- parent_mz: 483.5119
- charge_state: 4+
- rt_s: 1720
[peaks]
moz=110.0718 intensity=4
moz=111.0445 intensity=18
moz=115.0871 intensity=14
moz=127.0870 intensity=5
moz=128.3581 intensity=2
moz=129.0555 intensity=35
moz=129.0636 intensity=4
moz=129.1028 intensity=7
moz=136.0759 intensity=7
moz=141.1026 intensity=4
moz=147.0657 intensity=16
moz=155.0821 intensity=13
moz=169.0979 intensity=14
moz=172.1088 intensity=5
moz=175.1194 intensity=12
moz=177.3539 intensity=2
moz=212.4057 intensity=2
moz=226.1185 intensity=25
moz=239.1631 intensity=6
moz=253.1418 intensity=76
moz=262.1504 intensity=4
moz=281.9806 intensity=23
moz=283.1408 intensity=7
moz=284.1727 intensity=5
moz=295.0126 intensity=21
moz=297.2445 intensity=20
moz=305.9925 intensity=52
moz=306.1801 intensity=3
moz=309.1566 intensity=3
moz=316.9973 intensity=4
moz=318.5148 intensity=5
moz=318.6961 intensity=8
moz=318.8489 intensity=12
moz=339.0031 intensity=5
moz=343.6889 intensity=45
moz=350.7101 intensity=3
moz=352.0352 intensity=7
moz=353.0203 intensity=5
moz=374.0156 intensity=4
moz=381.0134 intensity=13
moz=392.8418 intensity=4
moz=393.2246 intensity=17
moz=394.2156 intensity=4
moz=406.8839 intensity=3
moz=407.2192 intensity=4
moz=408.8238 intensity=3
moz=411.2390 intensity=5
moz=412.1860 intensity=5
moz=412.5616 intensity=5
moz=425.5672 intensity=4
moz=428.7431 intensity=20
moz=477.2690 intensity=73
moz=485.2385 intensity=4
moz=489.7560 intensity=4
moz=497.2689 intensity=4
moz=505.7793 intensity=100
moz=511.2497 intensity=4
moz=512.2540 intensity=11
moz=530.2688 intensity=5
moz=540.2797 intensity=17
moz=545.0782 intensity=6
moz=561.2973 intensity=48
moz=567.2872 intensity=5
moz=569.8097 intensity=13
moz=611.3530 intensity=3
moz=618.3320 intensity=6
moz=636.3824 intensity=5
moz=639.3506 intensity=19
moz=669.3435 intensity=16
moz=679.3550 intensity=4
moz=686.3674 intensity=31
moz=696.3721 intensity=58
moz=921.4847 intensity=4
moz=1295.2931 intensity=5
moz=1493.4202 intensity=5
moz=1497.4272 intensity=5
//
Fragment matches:
y1: 175.1194
y7: 686.3674
y7(2+): 343.6889
y8(2+): 393.2246
y9(2+): 428.7431
y10(2+): 477.2690
y10(3+): 318.5148
y11(2+): 505.7793
y12(2+): 569.8097
y13(2+): 618.3320
y13(3+): 412.5616
b4: 411.2390
b5: 540.2797
b6: 639.3506
b7: 696.3721
b9: 921.4847
b10(2+): 489.7560
y7-NH3: 669.3435
y11-NH3(2+): 497.2689
y12-NH3(2+): 561.2973
b2-NH3: 169.0979
b4-NH3: 394.2156
a6: 611.3530
GP-CO internal: 127.0870
GP internal: 155.0821
PQ internal: 226.1185
GPQ internal: 283.1408
GPQE internal: 412.1860
PQEVG internal: 511.2497
Candidate sequences:
1. KGPQEVGPQGPAVPSGGGRR (99%)
Modifications: none
Molecular formula: C81H135N29O26
Precursor mass error: +2.7 ppm
Intensity explained: 56%
From protein: Chromosome transmission fidelity protein 18 homolog (CHTF18, Q8WVB6)
Organism: Homo sapiens
Precursor neutral mass: 1930.018 Da

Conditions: Origin (species): Homo sapiens. Digest: trypsin. The fragments were produced by HCD.